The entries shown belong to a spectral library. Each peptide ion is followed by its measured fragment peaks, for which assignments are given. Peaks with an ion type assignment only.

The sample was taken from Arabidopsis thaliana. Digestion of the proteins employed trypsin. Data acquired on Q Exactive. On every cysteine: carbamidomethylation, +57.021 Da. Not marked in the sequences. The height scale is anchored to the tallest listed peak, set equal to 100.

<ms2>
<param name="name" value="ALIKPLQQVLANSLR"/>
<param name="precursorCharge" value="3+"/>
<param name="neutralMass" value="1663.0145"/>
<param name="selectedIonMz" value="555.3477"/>
<Mz>339.204 489.278 505.789 543.287 560.317 611.355 619.868 636.449 656.378 673.403 683.922 764.507 772.469 875.542 883.504 892.565 900.529 991.639 1028.592 1238.726</Mz>
<intensity>5 19 4 3 52 5 9 7 5 100 10 24 32 5 5 30 24 9 8 18</intensity>
<annotation>"int. PLQ" "y4" "y9-H2O++" "y5-NH3" "y5" "y11-NH3++" "y11++" "b6" "y6-NH3" "y6" "y12++" "b7" "y7" "b8-NH3" "y8-NH3" "b8" "y8" "b9" "y9" "y11"</annotation>
</ms2>
Est. probability: 0.99

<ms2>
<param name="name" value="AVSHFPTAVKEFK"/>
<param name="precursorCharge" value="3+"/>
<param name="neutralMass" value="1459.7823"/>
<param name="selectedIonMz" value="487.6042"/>
<Mz>372.166 542.278 551.322 645.854 650.386 721.419 811.396 919.526 1066.586</Mz>
<intensity>81 51 49 41 38 20 19 100 52</intensity>
<annotation>"int. SHF" "b5" "y4" "y11++" "y5" "y6" "b8" "y8" "y9"</annotation>
</ms2>
Est. probability: 0.99

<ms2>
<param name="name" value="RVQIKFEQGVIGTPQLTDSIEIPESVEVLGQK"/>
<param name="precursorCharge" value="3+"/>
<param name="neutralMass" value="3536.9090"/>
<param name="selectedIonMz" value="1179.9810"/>
<Mz>445.282 625.416 641.317 649.886 673.397 719.913 728.920 772.479 777.438 832.461 841.476 859.477 889.490 898.025 901.529 940.023 988.529 997.532 1006.056 1029.586 1032.550 1040.559 1049.562 1085.588 1097.106 1106.106 1157.676 1162.129 1170.640 1185.678 1198.679 1218.666 1227.183 1270.760 1298.765 1327.714 1355.780 1428.836 1438.813 1440.785 1456.832 1527.826 1642.851 1743.902 2082.105 2240.143</Mz>
<intensity>3 2 5 2 2 4 3 2 1 1 6 4 1 6 2 3 2 4 11 3 2 18 8 100 6 4 4 7 27 13 16 4 20 6 27 37 7 15 23 6 46 17 14 33 41 15</intensity>
<annotation>"y4" "b5" "int. PESVEV" "b11++" "y6" "b13-H2O++" "b13++" "b6" "b14++" "b15-H2O++" "b15++" "y8" "b16-NH3++" "b16++" "b7" "b17-NH3++" "y9" "b18-NH3++" "b18++" "b8" "y19-H2O++" "b19-H2O++" "b19++" "y10" "b20-H2O++" "b20++" "a10" "b21-NH3++" "b21++" "b10" "y11" "b22-NH3++" "b22++" "a11" "b11" "y12" "b12" "a13" "b13-H2O" "y13" "b13" "y14" "y15" "y16" "y19" "y21"</annotation>
</ms2>
Est. probability: 0.99